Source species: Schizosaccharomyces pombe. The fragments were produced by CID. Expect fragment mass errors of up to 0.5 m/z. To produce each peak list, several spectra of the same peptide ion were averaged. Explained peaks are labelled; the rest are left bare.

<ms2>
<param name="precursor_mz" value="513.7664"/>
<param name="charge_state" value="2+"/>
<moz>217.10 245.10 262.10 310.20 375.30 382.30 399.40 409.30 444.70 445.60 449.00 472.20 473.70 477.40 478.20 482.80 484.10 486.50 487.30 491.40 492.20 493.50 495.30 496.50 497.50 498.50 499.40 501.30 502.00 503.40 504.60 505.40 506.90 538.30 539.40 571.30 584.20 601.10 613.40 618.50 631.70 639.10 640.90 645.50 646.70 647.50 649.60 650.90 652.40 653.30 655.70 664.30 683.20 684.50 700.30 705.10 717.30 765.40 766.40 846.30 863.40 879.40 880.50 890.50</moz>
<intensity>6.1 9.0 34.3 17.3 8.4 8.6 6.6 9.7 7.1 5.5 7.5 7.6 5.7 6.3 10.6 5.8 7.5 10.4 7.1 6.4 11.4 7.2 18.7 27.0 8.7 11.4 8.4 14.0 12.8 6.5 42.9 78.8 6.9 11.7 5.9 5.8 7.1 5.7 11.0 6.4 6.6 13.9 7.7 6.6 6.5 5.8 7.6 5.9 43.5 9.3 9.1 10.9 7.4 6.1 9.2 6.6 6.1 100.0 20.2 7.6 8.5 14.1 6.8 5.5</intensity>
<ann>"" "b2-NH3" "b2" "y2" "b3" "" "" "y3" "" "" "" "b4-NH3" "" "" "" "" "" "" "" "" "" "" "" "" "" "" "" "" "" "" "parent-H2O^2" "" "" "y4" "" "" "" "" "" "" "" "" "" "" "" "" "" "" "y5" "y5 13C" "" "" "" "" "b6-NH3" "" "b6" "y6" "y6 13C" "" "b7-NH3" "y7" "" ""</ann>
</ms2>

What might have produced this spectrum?
FNLNEVYK (99%)